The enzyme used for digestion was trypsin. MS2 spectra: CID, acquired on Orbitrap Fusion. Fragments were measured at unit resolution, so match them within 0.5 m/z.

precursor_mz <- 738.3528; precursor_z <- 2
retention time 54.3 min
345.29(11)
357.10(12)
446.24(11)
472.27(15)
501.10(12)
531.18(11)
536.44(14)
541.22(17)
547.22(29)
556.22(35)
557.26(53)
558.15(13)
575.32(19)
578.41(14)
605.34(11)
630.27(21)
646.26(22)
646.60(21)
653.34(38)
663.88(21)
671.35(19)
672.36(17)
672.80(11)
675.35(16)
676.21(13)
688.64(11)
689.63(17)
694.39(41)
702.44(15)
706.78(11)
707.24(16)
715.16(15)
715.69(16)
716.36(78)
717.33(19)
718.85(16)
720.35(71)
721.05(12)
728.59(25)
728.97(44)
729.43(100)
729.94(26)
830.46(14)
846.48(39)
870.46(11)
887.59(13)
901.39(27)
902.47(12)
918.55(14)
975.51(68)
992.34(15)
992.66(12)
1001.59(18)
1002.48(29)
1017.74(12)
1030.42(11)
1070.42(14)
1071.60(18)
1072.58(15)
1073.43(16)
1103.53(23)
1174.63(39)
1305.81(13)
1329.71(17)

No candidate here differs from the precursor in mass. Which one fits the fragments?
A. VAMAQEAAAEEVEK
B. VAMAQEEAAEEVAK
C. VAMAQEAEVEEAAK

B, sequence VAMAQEEAAEEVAK.

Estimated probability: 0.99
Ions assigned: [(345.29, "a4"), (446.24, "y4"), (557.26, "y5-18"), (558.15, "y5-18 isotope"), (575.32, "y5"), (630.27, "b6"), (646.26, "y6"), (653.34, "y12^2"), (729.43, "precursor-18^2"), (830.46, "b8"), (846.48, "y8"), (901.39, "b9"), (902.47, "b9 isotope"), (975.51, "y9"), (1002.48, "a10"), (1030.42, "b10"), (1103.53, "y10"), (1174.63, "y11"), (1329.71, "b13")]